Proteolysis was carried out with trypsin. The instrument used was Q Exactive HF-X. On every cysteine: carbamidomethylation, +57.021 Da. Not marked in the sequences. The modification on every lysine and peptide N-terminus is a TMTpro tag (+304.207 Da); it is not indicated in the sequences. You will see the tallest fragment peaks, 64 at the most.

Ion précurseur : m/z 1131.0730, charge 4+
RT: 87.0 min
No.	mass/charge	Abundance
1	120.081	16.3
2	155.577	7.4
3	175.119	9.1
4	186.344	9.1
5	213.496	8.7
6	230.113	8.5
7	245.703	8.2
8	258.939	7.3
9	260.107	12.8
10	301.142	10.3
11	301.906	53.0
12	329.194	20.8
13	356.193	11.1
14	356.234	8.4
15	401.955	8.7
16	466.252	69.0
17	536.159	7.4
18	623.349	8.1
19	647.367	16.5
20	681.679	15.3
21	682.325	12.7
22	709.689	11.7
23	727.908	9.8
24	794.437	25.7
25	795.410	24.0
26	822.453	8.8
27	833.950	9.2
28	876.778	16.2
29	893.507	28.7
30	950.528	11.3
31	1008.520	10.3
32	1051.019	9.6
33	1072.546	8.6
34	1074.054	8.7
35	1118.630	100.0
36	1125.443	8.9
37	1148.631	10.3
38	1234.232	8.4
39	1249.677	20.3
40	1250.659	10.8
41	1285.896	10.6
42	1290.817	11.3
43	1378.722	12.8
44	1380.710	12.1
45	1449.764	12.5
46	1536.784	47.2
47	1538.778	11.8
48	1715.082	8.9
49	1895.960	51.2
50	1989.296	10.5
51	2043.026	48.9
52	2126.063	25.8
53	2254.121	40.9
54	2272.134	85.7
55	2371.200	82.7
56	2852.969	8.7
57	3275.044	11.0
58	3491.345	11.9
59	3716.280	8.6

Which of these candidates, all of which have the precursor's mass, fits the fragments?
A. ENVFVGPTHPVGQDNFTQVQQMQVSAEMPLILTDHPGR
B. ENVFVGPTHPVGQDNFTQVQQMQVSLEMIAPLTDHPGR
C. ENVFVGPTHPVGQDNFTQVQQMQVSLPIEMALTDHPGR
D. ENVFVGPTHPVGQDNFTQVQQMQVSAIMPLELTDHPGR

A fits best. Matched b and y ions: 21 for A, 18 for B, 18 for C and 19 for D.

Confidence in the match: secure
Interpreted peaks: 175.119 is y1+ +R, 329.194 is y3+ +PG, 466.252 is y4+ +H, 682.325 is y6+ +TD, 795.410 is y7+ +L, 1118.630 is y10+ +PLI, 1249.677 is y11+ +M, 1378.722 is y12+ +E, 1449.764 is y13+ +A, 1536.784 is y14+ +S, 647.367 is b3+ +ENV, 794.437 is b4+ +F, 893.507 is b5+ +V, 950.528 is b6+ +G, 1148.631 is b8+ +PT, 833.950 is b13++, 1895.960 is b15+ +DN, 2043.026 is b16+ +F, 1072.546 is b17++ +T, 2272.134 is b18+ +Q, 2371.200 is b19+ +V, 2126.063 is b17-H2O+, 2254.121 is b18-H2O+, 230.113 is TQ internal, 260.107 is QM internal, 356.193 is QVQ internal, 120.081 is imm(F)